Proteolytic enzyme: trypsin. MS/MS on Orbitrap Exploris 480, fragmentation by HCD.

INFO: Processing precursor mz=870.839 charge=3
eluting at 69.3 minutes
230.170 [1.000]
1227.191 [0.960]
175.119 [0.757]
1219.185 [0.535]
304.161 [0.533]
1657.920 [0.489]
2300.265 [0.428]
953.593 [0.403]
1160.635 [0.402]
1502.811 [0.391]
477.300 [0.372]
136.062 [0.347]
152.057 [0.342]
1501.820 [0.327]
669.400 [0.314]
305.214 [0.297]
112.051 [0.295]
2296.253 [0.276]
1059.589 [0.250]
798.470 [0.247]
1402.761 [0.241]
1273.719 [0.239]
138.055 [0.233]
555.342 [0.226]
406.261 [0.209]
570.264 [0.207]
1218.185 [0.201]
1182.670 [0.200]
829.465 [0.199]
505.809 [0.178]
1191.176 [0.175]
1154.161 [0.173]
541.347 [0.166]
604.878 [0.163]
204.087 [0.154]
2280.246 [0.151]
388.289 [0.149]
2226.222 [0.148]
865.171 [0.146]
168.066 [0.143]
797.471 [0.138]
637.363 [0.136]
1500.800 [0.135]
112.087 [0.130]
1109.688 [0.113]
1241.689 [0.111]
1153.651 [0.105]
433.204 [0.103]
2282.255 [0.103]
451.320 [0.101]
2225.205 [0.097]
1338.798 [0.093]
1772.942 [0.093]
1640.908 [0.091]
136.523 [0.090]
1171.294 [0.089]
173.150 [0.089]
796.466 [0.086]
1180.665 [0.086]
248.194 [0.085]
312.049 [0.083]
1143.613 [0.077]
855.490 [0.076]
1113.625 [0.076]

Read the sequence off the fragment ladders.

Neutral precursor mass: 2609.495 Da, from m/z 870.839 at charge 3+.

The y-ion series, read from the C-terminus, with a start of 19.018 (water plus a proton):
y1 175.119: +156.101 = R
y2 304.161: +129.042 = E
y3 433.204: +129.043 = E
y4 570.264: +137.060 = H
y6 1059.589: +489.325 = a mass that would fit G + K(+304.21)
y7 1160.635: +101.046 = T
y8 1273.719: +113.084 = L/I
y9 1402.761: +129.042 = E
y10 1501.820: +99.059 = V
y? 1657.920: +156.100 = a mass that would fit R, or G + V
y? 1772.942: +115.022 = D
Delta (MH+ - last y): 837.56 = a mass that would fit K(+304.21) + T, after taking off the terminal +304.21

b series, read from the N-terminus, starting from a proton (1.007):
b1 406.261: +405.254 = T with the terminal +304.21
b3 953.593: +547.332 = a mass that would fit D + K(+304.21)
b? 1109.688: +156.095 = a mass that would fit R, or G + V

Across the two ladders, b 406.261 to the complement of y 1772.942: 432.31 = K(+304.21)

Combined: [TMTpro]-TK[TMTpro]D(156.095 Da)VELT(489.325 Da)HEER. These steps give only the mass of each gap. Read L as L or I.

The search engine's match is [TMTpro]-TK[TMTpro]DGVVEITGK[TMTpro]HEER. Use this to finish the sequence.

156.095 Da is GV, whose residues add up to 156.090.
489.325 Da is GK[TMTpro], whose residues add up to 489.324.
Total: 2609.496 Da calculated, 2609.495 Da from the precursor.

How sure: secure
Identified fragments:
  175.12 y1
  304.16 y2
  433.20 y3
  570.26 y4
  1059.59 y6
  1160.64 y7
  1273.72 y8
  637.36 y8^2
  1402.76 y9
  1501.82 y10
  1657.92 y12
  829.47 y12^2
  1772.94 y13
  406.26 b1
  953.59 b3
  477.30 b3^2
  505.81 b4^2
  1109.69 b5
  555.34 b5^2
  604.88 b6^2
  669.40 b7^2
  1143.61 y7-NH3
  796.47 b10-NH3^2
  865.17 precursor-NH3^3
  112.09 R-NH3 immonium
  305.21 whole tag
  1502.81 y10 13C